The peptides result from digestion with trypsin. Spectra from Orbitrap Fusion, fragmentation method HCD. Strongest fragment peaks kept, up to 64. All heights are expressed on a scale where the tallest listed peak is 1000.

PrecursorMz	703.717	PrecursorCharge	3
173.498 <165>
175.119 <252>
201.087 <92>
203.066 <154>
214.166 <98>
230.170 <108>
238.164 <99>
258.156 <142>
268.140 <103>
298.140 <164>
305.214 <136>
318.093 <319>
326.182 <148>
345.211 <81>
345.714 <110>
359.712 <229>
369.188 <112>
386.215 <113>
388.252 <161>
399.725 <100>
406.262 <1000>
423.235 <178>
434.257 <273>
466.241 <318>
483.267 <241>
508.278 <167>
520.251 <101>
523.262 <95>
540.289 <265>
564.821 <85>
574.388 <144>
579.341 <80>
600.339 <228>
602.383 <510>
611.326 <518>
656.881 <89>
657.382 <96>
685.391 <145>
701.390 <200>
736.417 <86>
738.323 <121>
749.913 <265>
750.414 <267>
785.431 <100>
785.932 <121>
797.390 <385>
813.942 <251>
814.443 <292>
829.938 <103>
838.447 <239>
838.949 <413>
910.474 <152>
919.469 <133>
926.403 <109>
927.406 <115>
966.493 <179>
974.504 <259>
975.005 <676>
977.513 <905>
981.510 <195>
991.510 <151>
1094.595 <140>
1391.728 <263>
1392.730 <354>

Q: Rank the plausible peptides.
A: (+304.21)-EQRPAELALGEAGPPGGR [firm]

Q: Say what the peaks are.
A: y1+ = 175.119 | internal-AE = 201.087 | internal-PAE = 298.140 | tag ion = 305.214 | b3++ = 359.712 | y4-NH3+ = 369.188 | y4+ = 386.215 | b4-NH3++ = 399.725 | a1+ = 406.262 | b1+ = 434.257 | y5-NH3+ = 466.241 | y5+ = 483.267 | b6++ = 508.278 | y6-NH3+ = 523.262 | y6+ = 540.289 | b7++ = 564.821 | b8++ = 600.339 | y7+ = 611.326 | b9++ = 656.881 | b9++ M+1 = 657.382 | b10++ = 685.391 | b3-NH3+ = 701.390 | b11++ = 749.913 | b11++ M+1 = 750.414 | b12++ = 785.431 | b12++ M+1 = 785.932 | y9+ = 797.390 | b13++ = 813.942 | b13++ M+1 = 814.443 | y17-NH3++ = 829.938 | y17++ = 838.447 | y17++ M+1 = 838.949 | y10+ = 910.474 | y11+ = 981.510 | y12+ = 1094.595 | y15+ = 1391.728 | y15+ M+1 = 1392.730

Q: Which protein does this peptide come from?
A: RCG45278, isoform CRA_a (Jcad, A6K9F8), residues 887 to 904.

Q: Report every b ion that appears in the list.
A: b1, b3, b6, b7, b8, b9, b10, b11, b12 and b13.

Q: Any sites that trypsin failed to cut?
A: No missed sites.

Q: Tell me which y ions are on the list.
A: y1, y4, y5, y6, y7, y9, y10, y11, y12, y15 and y17.